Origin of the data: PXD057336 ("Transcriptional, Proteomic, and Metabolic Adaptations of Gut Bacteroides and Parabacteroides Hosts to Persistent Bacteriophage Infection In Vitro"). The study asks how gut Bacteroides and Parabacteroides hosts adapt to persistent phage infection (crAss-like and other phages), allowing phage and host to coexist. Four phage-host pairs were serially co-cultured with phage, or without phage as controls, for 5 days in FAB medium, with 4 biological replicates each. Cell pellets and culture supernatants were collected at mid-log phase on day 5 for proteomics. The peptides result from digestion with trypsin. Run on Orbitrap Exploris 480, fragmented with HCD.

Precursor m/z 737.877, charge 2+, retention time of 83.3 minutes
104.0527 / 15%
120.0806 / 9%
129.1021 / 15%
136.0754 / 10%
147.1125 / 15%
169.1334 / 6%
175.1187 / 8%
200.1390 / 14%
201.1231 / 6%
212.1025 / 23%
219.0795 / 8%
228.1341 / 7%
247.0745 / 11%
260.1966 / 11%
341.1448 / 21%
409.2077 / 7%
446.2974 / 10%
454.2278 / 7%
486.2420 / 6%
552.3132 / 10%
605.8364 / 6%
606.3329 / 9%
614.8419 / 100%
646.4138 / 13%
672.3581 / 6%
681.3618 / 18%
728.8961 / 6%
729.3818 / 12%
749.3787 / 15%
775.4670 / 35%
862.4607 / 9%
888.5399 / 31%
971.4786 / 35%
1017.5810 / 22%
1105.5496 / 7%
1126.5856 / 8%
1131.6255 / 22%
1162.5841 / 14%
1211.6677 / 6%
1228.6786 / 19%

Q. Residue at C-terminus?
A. Lysine, i.e. K.

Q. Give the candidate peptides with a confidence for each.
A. MDPNEIESISVLK (high, 99%)

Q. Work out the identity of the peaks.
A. 104.0527 -> immonium M, 129.1021 -> y1-H2O, 147.1125 -> y1, 201.1231 -> internal SI, 212.1025 -> internal PN, 219.0795 -> a2, 247.0745 -> b2, 260.1966 -> y2, 341.1448 -> internal PNE, 446.2974 -> y4, 454.2278 -> internal PNEI, 605.8364 -> y11-H2O 2+, 606.3329 -> y11-NH3 2+, 614.8419 -> y11 2+, 646.4138 -> y6, 672.3581 -> y12 2+, 888.5399 -> y8, 1017.5810 -> y9, 1131.6255 -> y10, 1228.6786 -> y11

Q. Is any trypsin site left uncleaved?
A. None were missed.

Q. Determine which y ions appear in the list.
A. y1, y2, y4, y6, y8, y9, y10, y11 and y12.